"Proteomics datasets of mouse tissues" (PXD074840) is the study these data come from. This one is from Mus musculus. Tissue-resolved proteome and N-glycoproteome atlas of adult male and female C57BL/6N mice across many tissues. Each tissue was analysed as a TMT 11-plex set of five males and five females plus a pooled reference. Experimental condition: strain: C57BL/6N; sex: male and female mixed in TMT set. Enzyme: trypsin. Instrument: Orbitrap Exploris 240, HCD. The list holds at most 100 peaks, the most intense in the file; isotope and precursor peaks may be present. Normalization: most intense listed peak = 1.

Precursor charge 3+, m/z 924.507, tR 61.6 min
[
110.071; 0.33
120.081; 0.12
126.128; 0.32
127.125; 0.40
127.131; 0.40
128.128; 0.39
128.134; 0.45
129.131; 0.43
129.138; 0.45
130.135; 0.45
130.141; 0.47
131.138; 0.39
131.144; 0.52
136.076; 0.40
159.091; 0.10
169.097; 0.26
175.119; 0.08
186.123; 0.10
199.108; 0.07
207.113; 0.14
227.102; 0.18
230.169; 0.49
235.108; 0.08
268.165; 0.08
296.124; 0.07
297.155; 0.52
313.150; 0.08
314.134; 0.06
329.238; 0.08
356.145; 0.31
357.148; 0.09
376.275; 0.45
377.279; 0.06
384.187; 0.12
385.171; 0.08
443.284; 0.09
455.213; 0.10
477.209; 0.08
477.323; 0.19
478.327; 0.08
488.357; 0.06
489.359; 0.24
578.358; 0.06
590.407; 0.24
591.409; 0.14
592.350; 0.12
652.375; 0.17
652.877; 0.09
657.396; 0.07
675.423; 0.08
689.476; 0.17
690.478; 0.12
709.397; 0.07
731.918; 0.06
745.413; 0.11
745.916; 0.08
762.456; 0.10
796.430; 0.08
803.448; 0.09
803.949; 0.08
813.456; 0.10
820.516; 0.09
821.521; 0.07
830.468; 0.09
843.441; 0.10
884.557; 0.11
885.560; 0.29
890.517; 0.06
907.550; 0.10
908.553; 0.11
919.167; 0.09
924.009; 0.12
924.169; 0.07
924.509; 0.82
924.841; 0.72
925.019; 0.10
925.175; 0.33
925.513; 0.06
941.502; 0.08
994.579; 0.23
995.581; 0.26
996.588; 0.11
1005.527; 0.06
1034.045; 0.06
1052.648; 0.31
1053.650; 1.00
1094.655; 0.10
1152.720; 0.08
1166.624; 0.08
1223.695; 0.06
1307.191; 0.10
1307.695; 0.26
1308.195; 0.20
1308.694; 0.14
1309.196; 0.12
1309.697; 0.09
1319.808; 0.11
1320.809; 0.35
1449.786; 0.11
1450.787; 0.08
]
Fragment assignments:
376.275  y1
592.350  y3
762.456  y5
890.517  y6
1166.624  y8
329.238  b1
843.441  b5
657.396  b7^2
803.448  b9^2
941.502  b11^2
1005.527  b12^2
1034.045  b13^2
924.509  parent^3
120.081  Imm-F
136.076  Imm-Y
230.169  intact tag
126.128  reporter
127.125  reporter
127.131  reporter
128.128  reporter
128.134  reporter
129.131  reporter
129.138  reporter
130.135  reporter
130.141  reporter
131.138  reporter
131.144  reporter
377.279  y1 isotope
803.949  b9^2 isotope
924.841  parent^3 isotope
925.175  parent^3 2nd isotope
925.513  parent^3 3rd isotope
Interpretation: [TMT6plex]-VQEQELK[TMT6plex]YEFEQGLSEK[TMT6plex]
Conf.: 99%
Modified residues: a TMT 6/10/11-plex tag on the N-terminus, a TMT 6/10/11-plex tag on K7 and a TMT 6/10/11-plex tag on K17; Explained intensity: 47%; Cleavages seen: 9 of 16; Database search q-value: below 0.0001; Protein match: MICOS complex subunit Mic60 (Immt, Q8CAQ8); Residues: 499-515; Neutral mass: 2770.499 Da; Residues whose order the peaks leave open: Q2-E5, L6-K7, Y8-E9, F10-E11, S15-E16